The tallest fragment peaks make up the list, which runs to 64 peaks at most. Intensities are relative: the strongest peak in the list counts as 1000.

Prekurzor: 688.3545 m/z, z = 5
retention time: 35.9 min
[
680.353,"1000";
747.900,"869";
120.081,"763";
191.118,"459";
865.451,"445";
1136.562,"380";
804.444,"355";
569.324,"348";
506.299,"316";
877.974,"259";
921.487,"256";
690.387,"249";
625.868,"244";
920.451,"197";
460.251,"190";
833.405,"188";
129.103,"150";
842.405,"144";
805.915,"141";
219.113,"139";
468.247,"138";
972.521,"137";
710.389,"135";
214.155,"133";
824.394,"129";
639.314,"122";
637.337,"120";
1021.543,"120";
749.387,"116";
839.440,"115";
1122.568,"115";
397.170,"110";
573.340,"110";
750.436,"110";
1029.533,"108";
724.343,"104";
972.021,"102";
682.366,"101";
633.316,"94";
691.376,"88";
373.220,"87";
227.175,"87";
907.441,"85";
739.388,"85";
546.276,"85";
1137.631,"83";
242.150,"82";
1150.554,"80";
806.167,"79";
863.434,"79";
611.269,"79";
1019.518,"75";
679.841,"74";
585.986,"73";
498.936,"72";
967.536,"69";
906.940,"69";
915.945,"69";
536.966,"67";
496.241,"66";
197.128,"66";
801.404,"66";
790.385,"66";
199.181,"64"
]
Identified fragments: 373.22 is y3 +PTR | 460.25 is y4 +S | 573.34 is y5 +L | 710.39 is y6 +H | 839.44 is y7 +E | 967.54 is y8 +K | 1137.63 is y10 +GL | 569.32 is y10++ | 625.87 is y11++ +I | 690.39 is y12++ +E | 747.90 is y13++ +D | 498.94 is y13+++ | 804.44 is y14++ +I | 877.97 is y15++ +F | 921.49 is y16++ +S | 972.02 is y17++ +T | 1029.53 is y18++ +D | 1122.57 is y20++ +DA | 219.11 is b2 +AF | 842.41 is b16++ | 915.95 is b17++ +F | 824.39 is b23+++ | 739.39 is y13-NH3++ | 611.27 is b6-NH3 | 790.39 is b15-NH3++ | 833.41 is b16-H2O++ | 906.94 is b17-H2O++ | 907.44 is b17-NH3++ | 191.12 is a2 | 199.18 is internal II-CO | 227.18 is internal II | 120.08 is imm(F) | 972.52 is y17++ M+1
Proposed peptide: AFSGQHPKDIIDADTSFIDEIGLKEHLSPTR
Assignment confidence: 99%
Next best: none close
PTMs: none
Elemental formula: C152H237N41O50
Precursor mass error: +2.9 ppm
Explained intensity: 56%
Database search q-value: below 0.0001
From protein: Fe-S metabolism associated SufE (Celly_1517, F0R9K9)
Location: 87-117
Taxon: Cellulophaga lytica
Order not fixed by the main ion series: A1-F2, S3-I11, D12-A13, G22-L23, P29-R31

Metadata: Species listed for the study: Cellulophaga lytica and Pseudosulfitobacter pseudonitzschiae. Recorded for this sample: material: cells from agar colonies; medium: RMAR agar (1.2% agar). Digest: trypsin. Data were collected with HCD fragmentation on Orbitrap Exploris 480.